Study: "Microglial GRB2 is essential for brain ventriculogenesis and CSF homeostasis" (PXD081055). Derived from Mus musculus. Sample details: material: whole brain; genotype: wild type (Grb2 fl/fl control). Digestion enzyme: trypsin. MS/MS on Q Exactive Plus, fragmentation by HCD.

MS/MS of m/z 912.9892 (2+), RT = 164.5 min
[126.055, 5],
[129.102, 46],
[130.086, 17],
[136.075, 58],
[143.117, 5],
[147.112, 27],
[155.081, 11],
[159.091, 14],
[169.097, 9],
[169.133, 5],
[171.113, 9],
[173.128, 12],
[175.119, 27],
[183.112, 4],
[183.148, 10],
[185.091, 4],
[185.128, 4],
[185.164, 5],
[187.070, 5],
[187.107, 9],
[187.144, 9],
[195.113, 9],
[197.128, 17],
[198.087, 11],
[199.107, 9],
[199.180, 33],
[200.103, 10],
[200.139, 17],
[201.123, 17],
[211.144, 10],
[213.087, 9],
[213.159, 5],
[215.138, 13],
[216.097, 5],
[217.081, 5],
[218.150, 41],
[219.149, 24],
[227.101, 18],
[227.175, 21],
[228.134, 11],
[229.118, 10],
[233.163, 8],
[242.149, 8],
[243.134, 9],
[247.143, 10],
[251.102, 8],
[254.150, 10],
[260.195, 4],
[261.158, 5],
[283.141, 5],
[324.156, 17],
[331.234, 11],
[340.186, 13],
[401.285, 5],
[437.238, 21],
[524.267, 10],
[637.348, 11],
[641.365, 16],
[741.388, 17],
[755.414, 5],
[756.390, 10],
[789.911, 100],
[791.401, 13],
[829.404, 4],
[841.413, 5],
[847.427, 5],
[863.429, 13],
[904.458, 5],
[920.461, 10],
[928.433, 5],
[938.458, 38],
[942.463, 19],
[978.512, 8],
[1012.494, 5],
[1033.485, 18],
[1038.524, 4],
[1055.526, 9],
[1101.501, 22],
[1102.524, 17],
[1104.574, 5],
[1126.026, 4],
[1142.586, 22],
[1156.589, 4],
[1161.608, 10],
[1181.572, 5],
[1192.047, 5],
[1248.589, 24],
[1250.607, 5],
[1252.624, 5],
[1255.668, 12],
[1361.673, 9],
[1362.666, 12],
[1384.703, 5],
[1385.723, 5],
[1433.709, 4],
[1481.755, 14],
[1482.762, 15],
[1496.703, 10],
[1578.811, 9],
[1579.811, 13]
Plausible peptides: {"FVPPELSIWDYFIAK": "90%"}
Calculated monoisotopic mass: 1823.9498 Da | Error: +7.7 ppm | Protein match: DmX-like protein 1 (Dmxl1, Q6PNC0) | Position in protein: 2410-2424 | Taxon: Mus musculus | Measured neutral mass: 1823.964 Da | Order taken from the database: F1-V2, S7-I8, Y11-F12
Annotation:
y1-H2O: 129.102
y1-NH3: 130.086
Y immonium: 136.075
y1: 147.112
W immonium: 159.091
y2-H2O: 200.139
y2-NH3: 201.123
y2: 218.150
a2: 219.149
b2: 247.143
int(PPE): 324.156
y3: 331.234
int(PEL): 340.186
int(PPEL): 437.238
int(PPELS): 524.267
y5: 641.365
y12²⁺: 741.388
y6: 756.390
y13²⁺: 789.911
prec-NH3²⁺: 904.458
y7: 942.463
y8-NH3: 1038.524
y9: 1142.586
y10: 1255.668
y11: 1384.703
y12: 1481.755
y12 13C: 1482.762
y13: 1578.811
y13 13C: 1579.811